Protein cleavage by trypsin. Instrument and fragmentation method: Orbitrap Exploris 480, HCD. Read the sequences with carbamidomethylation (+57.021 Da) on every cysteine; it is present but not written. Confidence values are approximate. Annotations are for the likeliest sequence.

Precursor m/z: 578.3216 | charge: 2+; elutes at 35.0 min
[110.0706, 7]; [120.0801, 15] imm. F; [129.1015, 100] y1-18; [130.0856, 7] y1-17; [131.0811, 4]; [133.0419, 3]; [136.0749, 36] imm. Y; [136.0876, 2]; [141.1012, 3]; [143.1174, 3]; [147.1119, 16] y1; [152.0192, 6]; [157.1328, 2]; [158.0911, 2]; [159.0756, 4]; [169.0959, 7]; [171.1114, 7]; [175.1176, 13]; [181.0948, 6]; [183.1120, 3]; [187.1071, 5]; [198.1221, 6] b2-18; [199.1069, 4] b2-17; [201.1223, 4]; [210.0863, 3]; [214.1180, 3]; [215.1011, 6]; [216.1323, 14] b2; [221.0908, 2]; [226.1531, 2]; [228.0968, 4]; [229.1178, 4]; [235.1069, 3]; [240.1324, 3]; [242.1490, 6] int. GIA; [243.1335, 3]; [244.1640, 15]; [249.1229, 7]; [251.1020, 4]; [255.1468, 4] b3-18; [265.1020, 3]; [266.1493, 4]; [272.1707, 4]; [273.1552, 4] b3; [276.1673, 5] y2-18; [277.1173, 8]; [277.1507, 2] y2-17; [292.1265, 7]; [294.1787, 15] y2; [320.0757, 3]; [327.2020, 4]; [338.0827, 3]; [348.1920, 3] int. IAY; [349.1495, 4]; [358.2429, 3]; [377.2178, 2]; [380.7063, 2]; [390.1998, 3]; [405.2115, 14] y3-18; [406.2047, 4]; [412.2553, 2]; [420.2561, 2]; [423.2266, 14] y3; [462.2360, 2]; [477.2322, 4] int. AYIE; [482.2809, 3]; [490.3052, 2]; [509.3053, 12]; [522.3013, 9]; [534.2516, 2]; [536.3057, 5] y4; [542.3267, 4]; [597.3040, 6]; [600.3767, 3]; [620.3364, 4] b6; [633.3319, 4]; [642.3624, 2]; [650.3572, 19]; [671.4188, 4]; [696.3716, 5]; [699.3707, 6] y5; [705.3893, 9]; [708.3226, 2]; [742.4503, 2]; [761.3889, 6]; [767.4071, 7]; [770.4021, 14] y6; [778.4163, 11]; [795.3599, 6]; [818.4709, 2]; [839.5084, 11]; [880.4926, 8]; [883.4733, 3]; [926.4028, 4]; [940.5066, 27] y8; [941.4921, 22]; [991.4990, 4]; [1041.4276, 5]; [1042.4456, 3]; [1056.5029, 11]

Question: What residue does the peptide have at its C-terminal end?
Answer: Lysine (K).

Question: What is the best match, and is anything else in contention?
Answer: SKGIAYIEFK - 99%
Another precursor seems to contribute: FELAVDAVHR [z=2] - 175.1176 y1, 277.1173 b2, 390.1998 b3, 482.2809 y4, 597.3040 y5, 696.3716 y6, 767.4071 y7, 880.4926 y8